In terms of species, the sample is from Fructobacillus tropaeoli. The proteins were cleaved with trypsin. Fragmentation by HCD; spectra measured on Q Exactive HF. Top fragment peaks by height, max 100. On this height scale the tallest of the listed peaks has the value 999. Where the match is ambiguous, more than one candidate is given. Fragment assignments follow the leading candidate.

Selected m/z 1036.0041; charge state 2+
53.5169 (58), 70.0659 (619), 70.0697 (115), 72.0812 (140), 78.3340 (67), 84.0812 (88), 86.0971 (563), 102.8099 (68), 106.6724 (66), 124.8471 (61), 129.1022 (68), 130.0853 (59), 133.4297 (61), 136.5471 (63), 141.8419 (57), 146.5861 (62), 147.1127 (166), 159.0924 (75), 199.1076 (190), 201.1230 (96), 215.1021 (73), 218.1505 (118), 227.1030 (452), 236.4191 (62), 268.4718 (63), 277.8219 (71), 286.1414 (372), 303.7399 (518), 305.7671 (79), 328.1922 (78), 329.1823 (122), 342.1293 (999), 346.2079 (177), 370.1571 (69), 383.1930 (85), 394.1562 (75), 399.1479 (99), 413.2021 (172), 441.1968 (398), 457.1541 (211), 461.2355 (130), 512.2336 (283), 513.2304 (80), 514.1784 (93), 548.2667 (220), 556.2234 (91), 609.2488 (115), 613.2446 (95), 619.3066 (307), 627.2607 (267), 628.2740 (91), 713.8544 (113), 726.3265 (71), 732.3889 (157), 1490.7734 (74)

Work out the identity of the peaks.
147.11 y1 +K | 218.15 y2 +A | 346.21 y3 +Q | 461.24 y4 +D | 548.27 y5 +S | 619.31 y6 +A | 732.39 y7 +L | 286.14 b3 +IGD | 383.19 b4 +P | 512.23 b5 +E | 627.26 b6 +D | 726.33 b7 +V | 129.10 y1-H2O | 130.09 y1-NH3 | 201.12 y2-NH3 | 329.18 y3-NH3 | 609.25 b6-H2O | 199.11 int PE-CO | 215.10 int DV | 227.10 int PE | 342.13 int DPE | 399.15 int GDPE | 441.20 int PEDV | 457.15 int DPED | 70.07 Imm-P | 72.08 Imm-V | 84.08 Imm-K-NH3 | 86.10 Imm-L/I | 159.09 Imm-W

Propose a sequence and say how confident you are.
IGDPEDVADAAVWLASDQAK
Probability: 99%

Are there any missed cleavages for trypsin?
Zero missed sites.

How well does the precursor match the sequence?
From the calculated m/z, 1036.0026, an error of +1.5 ppm follows.